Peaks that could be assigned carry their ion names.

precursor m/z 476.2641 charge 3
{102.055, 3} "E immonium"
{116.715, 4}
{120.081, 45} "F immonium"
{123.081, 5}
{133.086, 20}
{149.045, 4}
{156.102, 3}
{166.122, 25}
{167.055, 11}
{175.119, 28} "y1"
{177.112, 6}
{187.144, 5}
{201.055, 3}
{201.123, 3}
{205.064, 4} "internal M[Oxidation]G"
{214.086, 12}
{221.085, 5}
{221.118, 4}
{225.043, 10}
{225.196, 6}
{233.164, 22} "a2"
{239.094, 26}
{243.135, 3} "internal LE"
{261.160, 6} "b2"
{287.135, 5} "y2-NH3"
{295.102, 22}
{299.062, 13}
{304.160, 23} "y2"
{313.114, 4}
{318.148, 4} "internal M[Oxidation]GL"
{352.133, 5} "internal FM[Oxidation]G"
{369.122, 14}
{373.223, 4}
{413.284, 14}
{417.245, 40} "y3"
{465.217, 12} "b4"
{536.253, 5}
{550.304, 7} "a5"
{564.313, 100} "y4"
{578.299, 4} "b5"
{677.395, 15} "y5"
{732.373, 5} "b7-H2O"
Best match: IFM[Oxidation]GLATIFLER
Confidence: 0.99
PTMs: oxidation on M3
Monoisotopic mass: 1425.7690 Da
Precursor mass error: +1.0 ppm
Explained intensity: 59%
Bonds covered: 8 of 11
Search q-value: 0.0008
Order not fixed by the main ion series: I1-F2, M3-G4, A6-T7

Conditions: Peptides were produced with trypsin as the protease. Measured on Q Exactive HF.